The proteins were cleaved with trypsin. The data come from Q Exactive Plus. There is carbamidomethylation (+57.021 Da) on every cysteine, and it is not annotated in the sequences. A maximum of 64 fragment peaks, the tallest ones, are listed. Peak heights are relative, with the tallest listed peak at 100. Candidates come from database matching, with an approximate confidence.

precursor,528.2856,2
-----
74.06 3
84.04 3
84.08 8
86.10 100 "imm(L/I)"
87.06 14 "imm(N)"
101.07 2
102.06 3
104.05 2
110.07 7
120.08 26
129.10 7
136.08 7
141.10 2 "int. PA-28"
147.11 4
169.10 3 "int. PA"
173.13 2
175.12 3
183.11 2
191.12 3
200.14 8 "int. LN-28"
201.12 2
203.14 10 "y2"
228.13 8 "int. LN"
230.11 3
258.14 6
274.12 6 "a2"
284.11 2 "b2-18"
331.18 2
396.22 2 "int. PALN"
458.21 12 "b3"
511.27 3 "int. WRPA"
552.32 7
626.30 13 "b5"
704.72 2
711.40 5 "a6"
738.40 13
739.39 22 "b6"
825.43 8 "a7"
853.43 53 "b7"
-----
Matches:
1) DWRPALNLA | highly likely
Formula: C48H74N14O13
Theoretical neutral mass: 1054.5560 Da
Precursor mass error: +0.6 ppm
Share of listed intensity explained: 70%
Cleavages seen: 4 of 8
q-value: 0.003
Neutral mass: 1054.557 Da
Order not shown by the fragments: D1-R3, P4-A5, L8-A9